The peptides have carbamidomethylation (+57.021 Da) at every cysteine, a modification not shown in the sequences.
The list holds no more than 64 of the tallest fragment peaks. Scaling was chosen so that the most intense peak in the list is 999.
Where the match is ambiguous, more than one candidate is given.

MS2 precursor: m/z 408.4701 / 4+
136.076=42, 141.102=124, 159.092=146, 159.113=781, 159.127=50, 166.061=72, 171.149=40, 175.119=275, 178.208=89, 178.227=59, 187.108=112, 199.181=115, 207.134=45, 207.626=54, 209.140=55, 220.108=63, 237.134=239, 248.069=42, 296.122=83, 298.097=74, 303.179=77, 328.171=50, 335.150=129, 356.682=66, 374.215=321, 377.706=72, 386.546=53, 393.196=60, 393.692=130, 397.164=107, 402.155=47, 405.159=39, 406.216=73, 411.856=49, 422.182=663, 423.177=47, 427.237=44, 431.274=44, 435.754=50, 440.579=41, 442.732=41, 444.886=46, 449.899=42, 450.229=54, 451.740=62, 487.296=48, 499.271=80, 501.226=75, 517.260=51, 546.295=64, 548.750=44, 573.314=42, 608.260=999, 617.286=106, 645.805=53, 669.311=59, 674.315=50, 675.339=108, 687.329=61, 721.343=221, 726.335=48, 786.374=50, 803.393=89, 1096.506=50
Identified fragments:
- y1, 175.119
- y6-NH3++, 393.692
- a2, 199.181
- y5, 675.339
- y6, 803.393
- b6-NH3++, 406.216
- b5-NH3++, 356.682
- y4, 546.295
- y7++, 451.740
- y6-H2O++, 393.196
- y3-NH3++, 207.626
- y8++, 517.260
- y6-NH3, 786.374
- y3, 431.274
- y7-H2O++, 442.732
Shortlist:
1) LIK[GG]EMVQEDQKR	almost certain
Chemical formula: C68H119N21O23S | Share of listed intensity explained: 18% | Backbone bonds with an ion: 7 of 11 | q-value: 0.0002 | From protein: ADP-ribosylation factor-binding protein GGA1 (GGA1, Q9UJY5) | Species: Homo sapiens | Measured neutral mass: 1629.851 Da | Residues the ladder does not order: L1-E4, Q10-K11

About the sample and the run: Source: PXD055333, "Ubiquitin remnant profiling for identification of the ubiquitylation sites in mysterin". Organism: Homo sapiens. Peptides were produced with trypsin as the protease. Mass spectrometer: Orbitrap Fusion Lumos. Fragmentation method: HCD.